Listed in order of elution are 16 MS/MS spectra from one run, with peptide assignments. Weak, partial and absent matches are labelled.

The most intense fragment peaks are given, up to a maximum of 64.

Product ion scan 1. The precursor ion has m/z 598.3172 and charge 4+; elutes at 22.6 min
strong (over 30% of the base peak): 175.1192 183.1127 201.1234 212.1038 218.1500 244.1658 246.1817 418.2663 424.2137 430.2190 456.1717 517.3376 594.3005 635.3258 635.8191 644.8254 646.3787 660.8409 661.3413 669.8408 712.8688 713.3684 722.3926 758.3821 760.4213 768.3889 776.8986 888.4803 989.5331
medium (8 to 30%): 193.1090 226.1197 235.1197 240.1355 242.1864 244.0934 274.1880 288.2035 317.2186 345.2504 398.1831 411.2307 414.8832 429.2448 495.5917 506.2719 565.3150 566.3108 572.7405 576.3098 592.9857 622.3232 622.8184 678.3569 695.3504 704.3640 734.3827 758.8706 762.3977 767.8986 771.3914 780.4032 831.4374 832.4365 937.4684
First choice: SNKVQ(+0.98)HIQGHGTITGANEVTVAK [fair] or SN(+0.98)KVQHIQGHGTITGANEVTVAK [speculative] or SNKVQHIQ(+0.98)GHGTITGANEVTVAK [speculative]
The site of the modification is ambiguous.
Fragment annotation (best match): 201.1234 y2-NH3, 218.1500 y2, 317.2186 y3, 411.2307 b4-H2O, 418.2663 y4, 429.2448 b4, 430.2190 b12 3+, 517.3376 y5, 594.3005 b11 2+, 635.8191 b12-H2O 2+, 644.8254 b12 2+, 646.3787 y6, 695.3504 b6, 760.4213 y7, 771.3914 b15-H2O 2+, 780.4032 b15 2+, 888.4803 y9, 937.4684 b18 2+, 989.5331 y10

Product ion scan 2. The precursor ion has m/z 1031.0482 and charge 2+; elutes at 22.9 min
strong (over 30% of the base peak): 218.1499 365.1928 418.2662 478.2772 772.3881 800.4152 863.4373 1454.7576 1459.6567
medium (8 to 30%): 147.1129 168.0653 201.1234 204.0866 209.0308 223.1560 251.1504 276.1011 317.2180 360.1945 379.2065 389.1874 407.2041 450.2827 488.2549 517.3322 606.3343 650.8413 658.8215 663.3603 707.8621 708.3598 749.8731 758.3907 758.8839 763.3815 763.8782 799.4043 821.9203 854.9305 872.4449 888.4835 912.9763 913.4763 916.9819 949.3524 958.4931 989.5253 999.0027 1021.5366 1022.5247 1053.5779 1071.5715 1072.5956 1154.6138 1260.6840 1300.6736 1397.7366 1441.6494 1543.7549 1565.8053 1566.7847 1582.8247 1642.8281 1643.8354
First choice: VQHIQGHGTITGANEVTVAK via the M+1 peak [firm]
Fragment annotation: 147.1129 y1, 201.1234 y2-NH3, 218.1499 y2, 223.1560 int. HI-CO, 251.1504 int. HI, 317.2180 y3, 365.1928 b3, 379.2065 int. QHI, 418.2662 y4, 450.2827 a4, 478.2772 b4, 517.3322 y5, 606.3343 b5, 650.8413 b13 2+, 663.3603 b6, 707.8621 b14 2+, 708.3598 b14 2+ M+1, 763.3815 b15-H2O 2+, 763.8782 b15-NH3 2+, 772.3881 b15 2+, 800.4152 b7, 821.9203 b16 2+, 863.4373 b17-H2O 2+, 872.4449 b17 2+, 888.4835 y9, 912.9763 b18-H2O 2+, 913.4763 b18-H2O 2+ M+1, 916.9819 y18 2+, 958.4931 b9, 989.5253 y10, 1021.5366 parent-H2O 2+, 1071.5715 b10, 1154.6138 b11-H2O, 1260.6840 y13, 1300.6736 b13, 1397.7366 y14, 1454.7576 y15, 1543.7549 b15, 1565.8053 y16-NH3, 1582.8247 y16, 1642.8281 b16, 1643.8354 b16 M+1

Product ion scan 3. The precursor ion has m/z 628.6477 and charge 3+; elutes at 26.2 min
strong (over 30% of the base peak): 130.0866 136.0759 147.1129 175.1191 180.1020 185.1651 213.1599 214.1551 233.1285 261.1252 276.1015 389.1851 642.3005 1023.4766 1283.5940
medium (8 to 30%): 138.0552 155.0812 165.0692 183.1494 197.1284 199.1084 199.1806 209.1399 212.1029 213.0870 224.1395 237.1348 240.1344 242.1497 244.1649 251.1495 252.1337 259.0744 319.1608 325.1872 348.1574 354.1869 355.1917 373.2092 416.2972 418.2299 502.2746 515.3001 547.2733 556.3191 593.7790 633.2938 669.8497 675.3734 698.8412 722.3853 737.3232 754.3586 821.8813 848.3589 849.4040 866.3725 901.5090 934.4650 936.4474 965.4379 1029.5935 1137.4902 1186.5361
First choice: VLM(+15.99)QLPYSSC(+71.04)KEVGDK [fair]
Fragment annotation: 130.0866 y1-NH3, 136.0759 imm(Y), 147.1129 y1, 185.1651 a2, 213.1599 b2, 214.1551 int. QL-CO, 242.1497 int. QL, 261.1252 int. LM(+15.99), 276.1015 int. M(+15.99)Q, 319.1608 y3, 348.1574 int. PYS, 389.1851 int. LM(+15.99)Q, 418.2299 y4, 547.2733 y5, 593.7790 y10 2+, 633.2938 y11-H2O 2+, 642.3005 y11 2+, 675.3734 y6, 698.8412 y12 2+, 754.3586 y13-NH3 2+, 936.4474 y8, 1023.4766 y9, 1186.5361 y10, 1283.5940 y11

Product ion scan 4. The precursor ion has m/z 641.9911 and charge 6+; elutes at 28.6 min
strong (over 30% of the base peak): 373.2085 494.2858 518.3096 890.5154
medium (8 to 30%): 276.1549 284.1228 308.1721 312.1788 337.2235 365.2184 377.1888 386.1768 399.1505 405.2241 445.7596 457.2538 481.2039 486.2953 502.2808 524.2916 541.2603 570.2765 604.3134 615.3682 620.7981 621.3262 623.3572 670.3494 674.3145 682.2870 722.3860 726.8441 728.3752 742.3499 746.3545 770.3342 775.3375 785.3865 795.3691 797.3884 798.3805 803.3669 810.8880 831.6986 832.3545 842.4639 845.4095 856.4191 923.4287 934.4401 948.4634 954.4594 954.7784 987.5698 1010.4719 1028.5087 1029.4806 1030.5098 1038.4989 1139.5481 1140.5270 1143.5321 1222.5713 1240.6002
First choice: DLVKHVEDHC(+71.04)HVHPDADGYRPPVATPPGIHIPEK [speculative]
Fragment annotation: 276.1549 y2, 284.1228 int. PDA, 308.1721 int. GIH, 312.1788 y5 2+, 365.2184 int. PPVA, 373.2085 y3, 399.1505 int. PDAD, 405.2241 int. PGIH, 445.7596 y8 2+, 481.2039 int. HVED, 486.2953 y4, 494.2858 y9 2+, 502.2808 int. PPGIH, 518.3096 int. PGIHI, 623.3572 y5, 742.3499 b12 2+, 810.8880 b13 2+, 890.5154 y8, 987.5698 y9, 1029.4806 b18-H2O 2+

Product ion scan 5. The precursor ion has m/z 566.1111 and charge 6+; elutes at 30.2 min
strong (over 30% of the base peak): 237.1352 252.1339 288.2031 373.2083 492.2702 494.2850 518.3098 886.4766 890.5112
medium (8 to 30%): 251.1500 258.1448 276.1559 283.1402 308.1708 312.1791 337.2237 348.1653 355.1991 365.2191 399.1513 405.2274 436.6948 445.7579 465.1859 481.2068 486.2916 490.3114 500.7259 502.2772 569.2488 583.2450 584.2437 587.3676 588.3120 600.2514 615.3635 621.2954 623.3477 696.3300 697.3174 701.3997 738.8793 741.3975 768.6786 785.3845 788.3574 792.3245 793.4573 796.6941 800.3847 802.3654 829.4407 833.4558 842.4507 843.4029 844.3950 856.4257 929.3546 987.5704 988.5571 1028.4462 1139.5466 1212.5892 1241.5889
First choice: HVEDHC(+71.04)HVHPDADGYRPPVATPPGIHIPEK [tentative]
Fragment annotation: 237.1352 b2, 251.1500 int. IH, 252.1339 int. PPG, 258.1448 y2-H2O, 276.1559 y2, 308.1708 int. GIH, 312.1791 y5 2+, 348.1653 b3-H2O, 355.1991 y3-H2O, 365.2191 int. PPVA, 373.2083 y3, 399.1513 int. PDAD, 405.2274 int. PGIH, 445.7579 y8 2+, 465.1859 b7 2+, 481.2068 b4, 486.2916 y4, 494.2850 y9 2+, 502.2772 int. PPGIH, 518.3098 int. PGIHI, 583.2450 b9 2+, 600.2514 b5-H2O, 615.3635 int. PPGIHI, 623.3477 y5, 768.6786 b20 3+, 793.4573 y7, 802.3654 b21 3+, 890.5112 y8, 987.5704 y9, 1028.4462 b8

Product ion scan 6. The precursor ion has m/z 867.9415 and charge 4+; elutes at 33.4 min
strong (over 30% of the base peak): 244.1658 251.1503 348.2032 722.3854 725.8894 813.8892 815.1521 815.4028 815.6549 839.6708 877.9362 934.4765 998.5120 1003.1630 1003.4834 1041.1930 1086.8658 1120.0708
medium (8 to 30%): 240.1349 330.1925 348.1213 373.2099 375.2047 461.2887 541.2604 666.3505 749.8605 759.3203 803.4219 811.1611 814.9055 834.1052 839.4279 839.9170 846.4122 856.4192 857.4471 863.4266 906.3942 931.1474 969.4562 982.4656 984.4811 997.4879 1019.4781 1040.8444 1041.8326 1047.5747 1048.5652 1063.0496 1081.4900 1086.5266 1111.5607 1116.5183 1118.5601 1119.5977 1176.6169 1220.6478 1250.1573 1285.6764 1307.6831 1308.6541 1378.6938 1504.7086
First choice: LPHLGC(+57.02)GYAFINEKLKQC(+57.02)FTRPDTPSYVR via the M+1 peak [firm]
Fragment annotation: 330.1925 b3-H2O, 348.2032 b3, 375.2047 int. FIN, 461.2887 b4, 722.3854 y6, 749.8605 y12 2+, 813.8892 y13 2+, 815.1521 y27 4+, 815.4028 y27 4+ M+1, 815.6549 y27 4+ M+2, 857.4471 b15 2+, 863.4266 parent-NH3 4+, 877.9362 y14 2+, 934.4765 y8, 969.4562 b9, 998.5120 y16 2+, 1003.1630 y25 3+, 1040.8444 y26 3+, 1063.0496 y17 2+, 1086.5266 y27 3+, 1086.8658 y27 3+ M+1, 1111.5607 y18-NH3 2+, 1116.5183 b10, 1120.0708 y18 2+, 1176.6169 y19 2+, 1250.1573 y20 2+, 1285.6764 y21 2+

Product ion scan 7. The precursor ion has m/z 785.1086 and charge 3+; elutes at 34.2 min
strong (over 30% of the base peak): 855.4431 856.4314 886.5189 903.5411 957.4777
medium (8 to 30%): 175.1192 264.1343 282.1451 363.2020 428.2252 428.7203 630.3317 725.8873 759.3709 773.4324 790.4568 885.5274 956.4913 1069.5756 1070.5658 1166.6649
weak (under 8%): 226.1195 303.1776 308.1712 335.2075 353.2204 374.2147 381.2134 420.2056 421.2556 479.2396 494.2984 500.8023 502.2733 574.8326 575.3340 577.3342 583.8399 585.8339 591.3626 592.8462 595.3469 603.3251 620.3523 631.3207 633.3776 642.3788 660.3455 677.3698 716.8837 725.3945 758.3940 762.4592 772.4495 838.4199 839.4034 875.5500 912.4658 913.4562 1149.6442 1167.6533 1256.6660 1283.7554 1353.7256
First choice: QALGIHGLLPPSVLTPQ(+0.98)QQAQR [tentative] or QALGIHGLLPPSVLTPQQ(+0.98)QAQR [tentative]
The site of the modification is ambiguous.
Fragment annotation (best match): 175.1192 y1, 264.1343 int. PPS-H2O, 282.1451 int. PPS, 303.1776 y2, 308.1712 int. GIH, 374.2147 y3, 381.2134 int. PPSV, 420.2056 y7-NH3 2+, 421.2556 int. LGIH, 428.7203 y7 2+, 479.2396 y8 2+, 494.2984 int. PPSVL, 500.8023 b10 2+, 502.2733 y4, 583.8399 b12-H2O 2+, 592.8462 b12 2+, 595.3469 int. PPSVLT, 603.3251 b6-NH3, 620.3523 b6, 630.3317 y5, 633.3776 b13-H2O 2+, 642.3788 b13 2+, 660.3455 b7-NH3, 677.3698 b7, 716.8837 y13-H2O 2+, 725.8873 y13 2+, 759.3709 y6, 762.4592 a8, 772.4495 b8-H2O, 773.4324 b8-NH3, 790.4568 b8, 839.4034 y7-NH3, 856.4314 y7, 875.5500 a9, 885.5274 b9-H2O, 886.5189 b9-NH3, 903.5411 b9, 957.4777 y8, 1070.5658 y9, 1166.6649 b12-H2O, 1167.6533 b12-NH3, 1256.6660 y11, 1283.7554 b13, 1353.7256 y12

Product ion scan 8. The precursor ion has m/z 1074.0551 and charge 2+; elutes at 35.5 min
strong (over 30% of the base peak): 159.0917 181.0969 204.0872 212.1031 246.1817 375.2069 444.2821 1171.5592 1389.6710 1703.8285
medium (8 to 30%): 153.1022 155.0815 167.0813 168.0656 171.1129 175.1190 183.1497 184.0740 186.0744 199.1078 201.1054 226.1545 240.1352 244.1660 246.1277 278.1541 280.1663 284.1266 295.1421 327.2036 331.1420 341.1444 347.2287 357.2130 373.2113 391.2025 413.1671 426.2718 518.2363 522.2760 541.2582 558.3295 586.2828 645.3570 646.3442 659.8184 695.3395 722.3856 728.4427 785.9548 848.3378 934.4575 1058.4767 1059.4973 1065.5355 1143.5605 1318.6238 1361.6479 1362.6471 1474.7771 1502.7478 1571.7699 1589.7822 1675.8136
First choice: MAQMN(+0.98)DRPIIFALSNPTVK [good]
Fragment annotation: 171.1129 int. PT-CO, 181.0969 int. PT-H2O, 199.1078 int. PT, 212.1031 int. NP, 246.1817 y2, 331.1420 b3, 347.2287 y3, 426.2718 y4-H2O, 444.2821 y4, 558.3295 y5, 586.2828 b10 2+, 645.3570 y6, 659.8184 b11 2+, 695.3395 b12 2+, 728.4427 y13 2+, 785.9548 y14 2+, 848.3378 b7, 1058.4767 b9, 1065.5355 parent-NH3 2+, 1143.5605 a10, 1171.5592 b10, 1318.6238 b11, 1389.6710 b12, 1502.7478 b13, 1571.7699 b14-H2O, 1589.7822 b14, 1703.8285 b15

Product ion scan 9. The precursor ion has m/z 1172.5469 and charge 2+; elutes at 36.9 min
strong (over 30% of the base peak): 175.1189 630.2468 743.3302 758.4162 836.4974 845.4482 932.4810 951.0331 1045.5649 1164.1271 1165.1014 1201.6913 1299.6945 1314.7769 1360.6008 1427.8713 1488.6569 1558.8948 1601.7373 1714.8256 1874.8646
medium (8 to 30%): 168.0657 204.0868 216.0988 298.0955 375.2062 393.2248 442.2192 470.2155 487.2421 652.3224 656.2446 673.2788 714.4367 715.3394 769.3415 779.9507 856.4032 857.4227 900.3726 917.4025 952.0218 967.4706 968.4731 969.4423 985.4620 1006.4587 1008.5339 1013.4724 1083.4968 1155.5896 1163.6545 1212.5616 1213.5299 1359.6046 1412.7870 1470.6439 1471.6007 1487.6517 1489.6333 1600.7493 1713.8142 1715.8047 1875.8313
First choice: FGQHC(+57.02)LIQFEDFANQN(+0.98)AFR via the M+1 peak [tentative] or FGQHC(+57.02)LIQFEDFAN(+0.98)QNAFR via the M+1 peak [speculative] or FGQHC(+57.02)LIQFEDFANQ(+0.98)NAFR via the M+1 peak [speculative]
Fragment annotation (best match): 175.1189 y1, 393.2248 y3, 442.2192 a4, 470.2155 b4, 630.2468 b5, 715.3394 a6, 743.3302 b6, 856.4032 b7, 857.4227 y14 2+, 968.4731 y8, 1083.4968 y9, 1359.6046 y11, 1360.6008 y11 M+1, 1470.6439 y12-NH3, 1487.6517 y12, 1488.6569 y12 M+1, 1600.7493 y13, 1713.8142 y14, 1714.8256 y14 M+1

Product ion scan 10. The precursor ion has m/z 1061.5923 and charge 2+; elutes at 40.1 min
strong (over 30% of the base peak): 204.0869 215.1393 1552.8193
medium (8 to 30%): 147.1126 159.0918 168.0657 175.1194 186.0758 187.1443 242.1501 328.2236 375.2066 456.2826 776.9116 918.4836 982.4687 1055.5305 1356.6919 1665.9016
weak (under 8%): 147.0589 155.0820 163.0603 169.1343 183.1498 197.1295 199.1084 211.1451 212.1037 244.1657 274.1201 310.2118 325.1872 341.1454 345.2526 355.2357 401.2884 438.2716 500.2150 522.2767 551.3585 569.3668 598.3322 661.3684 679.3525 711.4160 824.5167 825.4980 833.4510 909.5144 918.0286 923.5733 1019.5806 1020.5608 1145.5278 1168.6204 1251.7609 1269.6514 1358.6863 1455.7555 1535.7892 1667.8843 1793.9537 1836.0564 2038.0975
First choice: TLLQLPVSTLHQEMELLR via the M+1 peak [firm]
Fragment annotation: 175.1194 y1, 183.1498 int. LP-CO, 187.1443 a2, 197.1295 b2-H2O, 211.1451 int. LP, 215.1393 b2, 242.1501 int. LQ, 310.2118 b3-H2O, 328.2236 b3, 355.2357 int. LLQ, 401.2884 y3, 438.2716 b4-H2O, 456.2826 b4, 551.3585 b5-H2O, 569.3668 b5, 661.3684 y5, 776.9116 y13 2+, 833.4510 y14 2+, 1055.5305 y8, 1168.6204 y9, 1269.6514 y10, 1356.6919 y11, 1455.7555 y12, 1535.7892 y13-NH3, 1552.8193 y13, 1665.9016 y14, 1793.9537 y15

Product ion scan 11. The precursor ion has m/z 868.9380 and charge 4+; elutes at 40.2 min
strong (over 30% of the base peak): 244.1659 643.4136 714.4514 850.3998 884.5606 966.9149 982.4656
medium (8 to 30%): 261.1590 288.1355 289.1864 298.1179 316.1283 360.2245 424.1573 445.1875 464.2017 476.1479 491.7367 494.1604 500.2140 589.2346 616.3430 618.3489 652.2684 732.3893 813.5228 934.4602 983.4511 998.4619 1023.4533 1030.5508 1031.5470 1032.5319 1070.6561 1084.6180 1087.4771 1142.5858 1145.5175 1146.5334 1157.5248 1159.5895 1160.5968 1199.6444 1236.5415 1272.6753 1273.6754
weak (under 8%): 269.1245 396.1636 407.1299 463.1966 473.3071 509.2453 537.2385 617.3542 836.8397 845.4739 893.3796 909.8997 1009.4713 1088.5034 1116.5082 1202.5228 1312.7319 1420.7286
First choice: FLAQYK(+14.02)DHYC(+57.02)TFNDDIQGTASVAVAGLLAAAK [speculative] or FLAQYKDHYC(+57.02)TFNDD(+14.02)IQGTASVAVAGLLAAAK [speculative] or FLAQYKD(+14.02)HYC(+57.02)TFNDDIQGTASVAVAGLLAAAK [speculative] or FLAQYKDHYC(+57.02)TFND(+14.02)DIQGTASVAVAGLLAAAK [speculative]
The site of the modification is ambiguous.
Fragment annotation (best match): 261.1590 b2, 289.1864 y3, 360.2245 y4, 473.3071 y5, 643.4136 y7, 714.4514 y8, 813.5228 y9, 884.5606 y10, 966.9149 b15 2+, 1023.4533 b16 2+, 1070.6561 y12, 1087.4771 b17 2+, 1157.5248 b19-H2O 2+, 1236.5415 b21-H2O 2+

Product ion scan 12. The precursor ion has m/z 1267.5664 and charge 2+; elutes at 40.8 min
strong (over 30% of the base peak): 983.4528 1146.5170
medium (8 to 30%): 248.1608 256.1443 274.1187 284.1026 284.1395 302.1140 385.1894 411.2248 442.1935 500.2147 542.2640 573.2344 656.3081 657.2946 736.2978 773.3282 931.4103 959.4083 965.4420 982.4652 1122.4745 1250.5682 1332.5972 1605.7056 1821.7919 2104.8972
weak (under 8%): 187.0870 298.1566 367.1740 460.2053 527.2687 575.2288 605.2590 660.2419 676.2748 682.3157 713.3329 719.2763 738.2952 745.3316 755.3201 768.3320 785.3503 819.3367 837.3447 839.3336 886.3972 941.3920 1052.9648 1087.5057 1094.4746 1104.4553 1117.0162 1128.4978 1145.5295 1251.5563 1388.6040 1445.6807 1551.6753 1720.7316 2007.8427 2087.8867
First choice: DWKPWTDC(+57.02)LWYPTQN(+0.98)MYTK [fair] or DWKPWTDC(+57.02)LWYPTQ(+0.98)NMYTK [speculative]
The site of the modification is ambiguous.
Fragment annotation (best match): 248.1608 y2, 256.1443 int. PW-CO, 274.1187 a2, 284.1026 b2-H2O, 284.1395 int. PW, 302.1140 b2, 367.1740 int. PWT-H2O, 385.1894 int. PWT, 411.2248 y3, 442.1935 int. PTQN(+0.98), 460.2053 int. C(+57.02)LW, 500.2147 int. PWTD, 527.2687 b4, 542.2640 y4, 573.2344 int. PTQN(+0.98)M, 575.2288 int. DC(+57.02)LW, 657.2946 y5, 660.2419 int. PWTDC(+57.02), 713.3329 b5, 736.2978 int. PTQN(+0.98)MY, 768.3320 y6-NH3, 773.3282 int. PWTDC(+57.02)L, 785.3503 y6, 886.3972 y7, 965.4420 y8-H2O, 983.4528 y8, 1052.9648 y16 2+, 1117.0162 y17 2+, 1128.4978 y9-H2O, 1146.5170 y9, 1332.5972 y10, 1388.6040 b10, 1445.6807 y11, 1551.6753 b11, 1605.7056 y12, 1720.7316 y13, 1821.7919 y14, 2007.8427 y15, 2087.8867 y16-NH3, 2104.8972 y16

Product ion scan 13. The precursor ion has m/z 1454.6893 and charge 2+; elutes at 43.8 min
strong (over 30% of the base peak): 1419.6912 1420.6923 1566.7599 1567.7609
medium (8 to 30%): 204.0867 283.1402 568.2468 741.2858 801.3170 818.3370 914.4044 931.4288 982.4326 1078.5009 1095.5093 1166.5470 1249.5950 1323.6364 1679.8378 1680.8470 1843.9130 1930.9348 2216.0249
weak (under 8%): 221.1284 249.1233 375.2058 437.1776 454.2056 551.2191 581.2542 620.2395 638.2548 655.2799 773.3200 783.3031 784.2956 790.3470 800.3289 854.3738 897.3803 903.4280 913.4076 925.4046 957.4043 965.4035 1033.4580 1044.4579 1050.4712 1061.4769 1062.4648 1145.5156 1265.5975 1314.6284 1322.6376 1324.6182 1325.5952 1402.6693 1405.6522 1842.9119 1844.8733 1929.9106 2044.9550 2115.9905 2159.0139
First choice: TFYPGQGNNSYIFPGVALGAIC(+57.02)C(+71.04)MTR [fair]
Fragment annotation: 221.1284 a2, 249.1233 b2, 283.1402 int. PGQ, 454.2056 int. PGQGN, 568.2468 int. PGQGNN, 581.2542 y4, 741.2858 y5, 854.3738 y6, 925.4046 y7, 965.4035 y8-NH3, 982.4326 y8, 1095.5093 y9, 1166.5470 y10, 1322.6376 y12, 1323.6364 y12 M+1, 1402.6693 y13-NH3, 1419.6912 y13, 1420.6923 y13 M+1, 1566.7599 y14, 1567.7609 y14 M+1, 1679.8378 y15, 1680.8470 y15 M+1, 1842.9119 y16, 1843.9130 y16 M+1

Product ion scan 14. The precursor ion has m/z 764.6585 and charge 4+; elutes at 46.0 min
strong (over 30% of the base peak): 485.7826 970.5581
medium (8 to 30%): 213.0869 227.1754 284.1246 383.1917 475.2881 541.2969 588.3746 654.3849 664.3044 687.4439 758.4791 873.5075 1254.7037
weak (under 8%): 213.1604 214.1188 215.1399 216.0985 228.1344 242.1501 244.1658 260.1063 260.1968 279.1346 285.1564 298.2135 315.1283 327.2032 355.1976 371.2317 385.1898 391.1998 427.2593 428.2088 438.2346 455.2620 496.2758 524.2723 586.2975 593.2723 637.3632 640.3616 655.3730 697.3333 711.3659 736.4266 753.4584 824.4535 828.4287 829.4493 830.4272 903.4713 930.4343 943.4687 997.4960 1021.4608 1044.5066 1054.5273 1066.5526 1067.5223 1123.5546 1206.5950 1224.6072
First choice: LIAENLVEDGSTLQM(+15.99)GIGNIPDAVLSQLK via the M+1 peak [firm]
Fragment annotation: 213.0869 int. PD, 213.1604 int. LV, 215.1399 int. TL, 216.0985 int. SQ, 227.1754 b2, 228.1344 int. NL, 242.1501 int. LQ, 260.1968 y2, 284.1246 int. PDA, 285.1564 int. IGN, 298.2135 b3, 315.1283 int. AEN, 327.2032 int. NLV, 371.2317 y3-NH3, 383.1917 int. PDAV, 427.2593 b4, 475.2881 y4, 485.7826 y9 2+, 496.2758 int. PDAVL, 524.2723 b5-NH3, 541.2969 b5, 588.3746 y5, 637.3632 b6-NH3, 654.3849 b6, 687.4439 y6, 736.4266 b7-NH3, 753.4584 b7, 758.4791 y7, 873.5075 y8, 970.5581 y9, 1123.5546 b11-H2O, 1224.6072 b12-H2O, 1254.7037 y12

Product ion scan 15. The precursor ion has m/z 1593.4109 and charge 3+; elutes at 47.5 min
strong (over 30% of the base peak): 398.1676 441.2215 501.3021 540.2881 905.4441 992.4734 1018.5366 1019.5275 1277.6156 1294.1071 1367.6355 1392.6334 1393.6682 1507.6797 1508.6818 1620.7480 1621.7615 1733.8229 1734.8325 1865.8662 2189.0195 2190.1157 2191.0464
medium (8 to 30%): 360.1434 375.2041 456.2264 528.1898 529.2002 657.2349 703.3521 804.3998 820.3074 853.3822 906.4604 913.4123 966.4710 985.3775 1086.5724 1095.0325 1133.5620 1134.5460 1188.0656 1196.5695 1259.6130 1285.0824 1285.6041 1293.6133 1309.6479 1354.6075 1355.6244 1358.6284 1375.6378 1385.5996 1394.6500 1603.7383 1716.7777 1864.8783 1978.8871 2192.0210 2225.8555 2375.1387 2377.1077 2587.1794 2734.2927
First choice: GETEEEYFW(+15.99)C(+57.02)IEQTIIFPDGQPLNMILDDGSDLTTYVHER via the M+1 peak [fair] or GETEEEYFWC(+57.02)IEQTIIFP(+15.99)DGQPLNMILDDGSDLTTYVHER via the M+1 peak [speculative]
The site of the modification is ambiguous.
Fragment annotation (best match): 398.1676 int. PDGQ, 441.2215 y3, 456.2264 int. PLNM, 528.1898 b5-H2O, 540.2881 y4, 657.2349 b6-H2O, 703.3521 y5, 804.3998 y6, 820.3074 b7-H2O, 905.4441 y7, 985.3775 b8, 1018.5366 y8, 1095.0325 y19 2+, 1133.5620 y9, 1259.6130 y11-H2O, 1277.6156 y11, 1285.0824 y23-NH3 2+, 1293.6133 y23 2+, 1294.1071 y23 2+ M+1, 1358.6284 y24-NH3 2+, 1392.6334 y12, 1507.6797 y13, 1508.6818 y13 M+1, 1603.7383 y14-NH3, 1620.7480 y14, 1621.7615 y14 M+1, 1733.8229 y15, 1734.8325 y15 M+1, 1864.8783 y16, 1865.8662 y16 M+1, 1978.8871 y17, 2189.0195 y19

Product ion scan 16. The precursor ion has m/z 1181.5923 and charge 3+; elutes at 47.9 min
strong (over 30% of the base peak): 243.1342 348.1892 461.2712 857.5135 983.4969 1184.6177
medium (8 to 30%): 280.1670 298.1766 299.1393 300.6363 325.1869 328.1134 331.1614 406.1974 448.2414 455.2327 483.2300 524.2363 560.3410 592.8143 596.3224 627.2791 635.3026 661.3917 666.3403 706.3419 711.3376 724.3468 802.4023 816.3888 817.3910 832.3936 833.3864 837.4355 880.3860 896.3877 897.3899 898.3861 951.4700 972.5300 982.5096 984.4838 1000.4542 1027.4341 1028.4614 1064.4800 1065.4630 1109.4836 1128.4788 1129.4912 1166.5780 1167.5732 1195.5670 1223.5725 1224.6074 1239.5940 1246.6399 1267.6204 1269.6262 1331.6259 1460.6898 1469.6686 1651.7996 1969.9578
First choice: IEYYGVFDPHTFISWLLEM(+15.99)PDDPVTVINSK via the M+1 peak [good]
Fragment annotation: 243.1342 b2, 280.1670 int. PVT-H2O, 298.1766 int. PVT, 328.1134 int. PDD, 331.1614 y3-NH3, 348.1892 y3, 406.1974 b3, 461.2712 y4, 524.2363 int. PDDPV, 560.3410 y5, 592.8143 y11 2+, 596.3224 int. PHTFI, 661.3917 y6, 666.3403 y12 2+, 857.5135 y8, 972.5300 y9, 1167.5732 y11-NH3, 1184.6177 y11, 1269.6262 y22-NH3 2+, 1331.6259 y12, 1460.6898 y13, 1469.6686 b12, 1651.7996 b14-H2O

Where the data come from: Species of origin: Trichuris suis. Digestion protease: trypsin. Instrument of acquisition: Q Exactive.